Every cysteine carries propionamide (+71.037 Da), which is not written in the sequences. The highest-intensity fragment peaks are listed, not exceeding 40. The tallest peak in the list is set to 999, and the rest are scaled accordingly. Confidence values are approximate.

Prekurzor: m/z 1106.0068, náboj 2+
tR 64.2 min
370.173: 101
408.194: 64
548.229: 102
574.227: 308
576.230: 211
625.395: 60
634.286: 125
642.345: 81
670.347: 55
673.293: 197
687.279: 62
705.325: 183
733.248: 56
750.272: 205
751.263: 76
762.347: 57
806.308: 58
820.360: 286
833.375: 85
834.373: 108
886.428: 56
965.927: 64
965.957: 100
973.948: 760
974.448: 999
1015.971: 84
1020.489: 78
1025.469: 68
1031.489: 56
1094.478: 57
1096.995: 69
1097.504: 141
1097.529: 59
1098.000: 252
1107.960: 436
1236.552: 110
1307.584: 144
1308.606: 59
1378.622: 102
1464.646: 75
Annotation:
574.227 y5
673.293 y6
820.360 y7
1020.489 y9
1236.552 y11
1307.584 y12
1378.622 y13
973.948 y20^2
634.286 b6
705.325 b7
762.347 b8
833.375 b9
1015.971 y21-17^2
1096.995 precursor-18^2
1097.504 precursor-17^2
370.173 internal-PSGQ
974.448 y20^2+i
1098.000 precursor-17^2+i
Top hit: YTPSGQAGAAASESLFVSN(-17.03)HAY (confidence 70%)

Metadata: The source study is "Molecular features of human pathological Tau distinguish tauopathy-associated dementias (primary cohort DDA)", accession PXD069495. Sample: Homo sapiens. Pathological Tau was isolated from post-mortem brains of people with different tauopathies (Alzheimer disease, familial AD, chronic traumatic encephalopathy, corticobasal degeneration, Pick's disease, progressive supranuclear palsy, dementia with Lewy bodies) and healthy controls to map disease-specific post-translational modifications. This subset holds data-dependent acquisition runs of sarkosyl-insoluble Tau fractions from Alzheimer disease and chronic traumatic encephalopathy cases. Experimental condition: material: cerebral cortex; clinical group: chronic traumatic encephalopathy; extract: sarkosyl-insoluble fraction. Cleavage enzyme: trypsin. Mass spectrometer: timsTOF Pro.